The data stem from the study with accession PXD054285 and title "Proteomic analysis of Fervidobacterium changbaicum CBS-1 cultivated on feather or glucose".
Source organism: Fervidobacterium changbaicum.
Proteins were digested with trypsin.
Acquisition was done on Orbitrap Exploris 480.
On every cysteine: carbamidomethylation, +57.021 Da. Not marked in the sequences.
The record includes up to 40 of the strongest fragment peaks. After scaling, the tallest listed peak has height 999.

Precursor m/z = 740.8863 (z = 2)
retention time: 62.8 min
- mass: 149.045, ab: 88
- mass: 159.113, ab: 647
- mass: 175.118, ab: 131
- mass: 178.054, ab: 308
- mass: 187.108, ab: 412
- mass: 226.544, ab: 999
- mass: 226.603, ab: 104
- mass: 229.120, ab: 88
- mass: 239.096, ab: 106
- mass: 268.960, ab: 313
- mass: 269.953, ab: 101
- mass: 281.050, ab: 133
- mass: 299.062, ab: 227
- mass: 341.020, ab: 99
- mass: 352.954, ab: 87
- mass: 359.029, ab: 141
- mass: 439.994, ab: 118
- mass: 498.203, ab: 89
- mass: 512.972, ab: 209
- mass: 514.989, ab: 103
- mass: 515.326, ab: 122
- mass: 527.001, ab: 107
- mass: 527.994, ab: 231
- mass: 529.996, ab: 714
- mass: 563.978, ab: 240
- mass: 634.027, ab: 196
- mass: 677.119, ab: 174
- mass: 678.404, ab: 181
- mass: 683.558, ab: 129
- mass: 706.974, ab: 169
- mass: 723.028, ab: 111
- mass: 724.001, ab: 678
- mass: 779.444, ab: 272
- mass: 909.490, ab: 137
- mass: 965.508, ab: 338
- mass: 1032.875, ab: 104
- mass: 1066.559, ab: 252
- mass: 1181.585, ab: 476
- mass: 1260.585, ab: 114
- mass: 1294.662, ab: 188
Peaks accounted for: 175.118: y1 +R | 515.326: y5 | 678.404: y6 +Y | 779.444: y7 +T | 965.508: y9 +GE | 1066.559: y10 +T | 1181.585: y11 +D | 1294.662: y12 +I | 187.108: b2 +SV | 159.113: a2
Matches:
#1 SVIDTGETYGIAVR (99%)
Chemical formula: C64H105N17O23
Monoisotopic mass: 1479.7569 Da
Precursor mass error: +0.8 ppm
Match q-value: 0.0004
Source protein: Basic amino acid ABC transporter substrate-binding protein (CBS1_03555, A0ABX5QR36)
Position in protein: 205-218
Peptide ends: one end was not made by the enzyme